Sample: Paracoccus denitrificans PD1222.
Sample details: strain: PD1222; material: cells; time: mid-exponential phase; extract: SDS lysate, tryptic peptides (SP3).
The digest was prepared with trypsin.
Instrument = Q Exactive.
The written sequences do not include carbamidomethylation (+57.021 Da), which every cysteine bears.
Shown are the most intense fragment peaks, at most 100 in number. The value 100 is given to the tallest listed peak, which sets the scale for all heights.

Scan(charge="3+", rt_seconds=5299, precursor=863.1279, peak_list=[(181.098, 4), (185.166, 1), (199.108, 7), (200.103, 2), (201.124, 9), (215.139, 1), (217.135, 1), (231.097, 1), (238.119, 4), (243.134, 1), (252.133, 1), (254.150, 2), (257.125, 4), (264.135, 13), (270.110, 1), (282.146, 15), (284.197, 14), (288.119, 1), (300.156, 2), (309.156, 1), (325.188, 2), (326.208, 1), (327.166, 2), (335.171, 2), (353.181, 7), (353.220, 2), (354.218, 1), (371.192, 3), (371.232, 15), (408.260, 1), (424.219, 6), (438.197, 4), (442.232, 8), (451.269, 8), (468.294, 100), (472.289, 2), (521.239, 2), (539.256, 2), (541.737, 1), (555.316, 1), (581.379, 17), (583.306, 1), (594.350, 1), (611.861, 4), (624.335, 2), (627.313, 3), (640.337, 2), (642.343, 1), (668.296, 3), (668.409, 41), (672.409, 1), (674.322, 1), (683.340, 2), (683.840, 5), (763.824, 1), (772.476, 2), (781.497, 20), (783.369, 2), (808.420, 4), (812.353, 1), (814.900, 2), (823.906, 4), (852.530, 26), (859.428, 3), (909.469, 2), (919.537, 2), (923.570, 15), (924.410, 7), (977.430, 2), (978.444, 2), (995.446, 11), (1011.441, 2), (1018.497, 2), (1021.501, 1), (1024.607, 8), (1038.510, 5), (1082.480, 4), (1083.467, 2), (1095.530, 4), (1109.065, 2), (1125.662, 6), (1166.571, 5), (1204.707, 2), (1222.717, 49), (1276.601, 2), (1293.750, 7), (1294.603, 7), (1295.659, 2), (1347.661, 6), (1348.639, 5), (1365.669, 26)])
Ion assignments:
* 468.294 = y4+
* 581.379 = y5+
* 668.409 = y6+
* 781.497 = y7+
* 852.530 = y8+
* 923.570 = y9+
* 1024.607 = y10+
* 1125.662 = y11+
* 1222.717 = y12+
* 611.861 = y12++
* 1293.750 = y13+
* 284.197 = b3+
* 371.232 = b4+
* 583.306 = b6+
* 640.337 = b7+
* 808.420 = b9+
* 909.469 = b10+
* 1038.510 = b11+
* 1095.530 = b12+
* 1166.571 = b13+
* 1365.669 = b15+
* 354.218 = y3-NH3+
* 451.269 = y4-NH3+
* 1204.707 = y12-H2O+
* 353.220 = b4-H2O+
* 1347.661 = b15-H2O+
* 1348.639 = b15-NH3+
* 555.316 = a6+
* 181.098 = int(PT-H2O)
* 199.108 = int(PT)
* 200.103 = int(AQ)
* 201.124 = int(LS)
* 231.097 = int(TE)
* 257.125 = int(GAQ)
* 270.110 = int(PDG)
* 282.146 = int(PTT-H2O)
* 288.119 = int(TEG)
* 300.156 = int(PTT)
* 327.166 = int(GPAT)
* 371.192 = int(APTT)
* 438.197 = int(PDGPA)
* 442.232 = int(PTTAA)
Candidate sequences:
1. AVLSPDGPATEGAQAPTTAALSLPPVR, probability 99%
Mods: none
Elemental formula: C113H187N31O38
Mass error: -1.3 ppm
Cleavages seen: 19 of 26
Protein's organism: Paracoccus denitrificans
Residues whose order the peaks leave open: A1-L3, P5-D6, P8-A9, P24-R27